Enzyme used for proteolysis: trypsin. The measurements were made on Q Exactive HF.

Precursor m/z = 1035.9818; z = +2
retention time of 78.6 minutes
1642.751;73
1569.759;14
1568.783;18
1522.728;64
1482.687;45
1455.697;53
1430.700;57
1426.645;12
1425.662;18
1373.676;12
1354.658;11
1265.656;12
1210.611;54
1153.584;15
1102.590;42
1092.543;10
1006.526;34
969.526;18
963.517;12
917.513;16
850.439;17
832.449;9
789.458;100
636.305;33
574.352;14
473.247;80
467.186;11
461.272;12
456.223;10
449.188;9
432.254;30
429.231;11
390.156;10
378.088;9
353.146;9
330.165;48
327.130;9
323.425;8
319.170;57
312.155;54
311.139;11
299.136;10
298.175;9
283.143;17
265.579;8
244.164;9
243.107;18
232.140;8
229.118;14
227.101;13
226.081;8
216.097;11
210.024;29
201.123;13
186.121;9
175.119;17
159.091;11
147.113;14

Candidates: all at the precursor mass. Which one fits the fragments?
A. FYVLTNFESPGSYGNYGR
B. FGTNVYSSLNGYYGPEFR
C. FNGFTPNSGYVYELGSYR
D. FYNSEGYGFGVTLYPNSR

Option D: FYNSEGYGFGVTLYPNSR.

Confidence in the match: 0.99
Explained peaks: y(1) (175.12), y(4) (473.25), y(5) (636.31), y(7) (850.44), y(9) (1006.53), y(10) (1153.58), y(11) (1210.61), y(12) (1373.68), y(13) (1430.70), b(2) (311.14), y(4)-17 (456.22), a(2) (283.14), int(PNS) (299.14)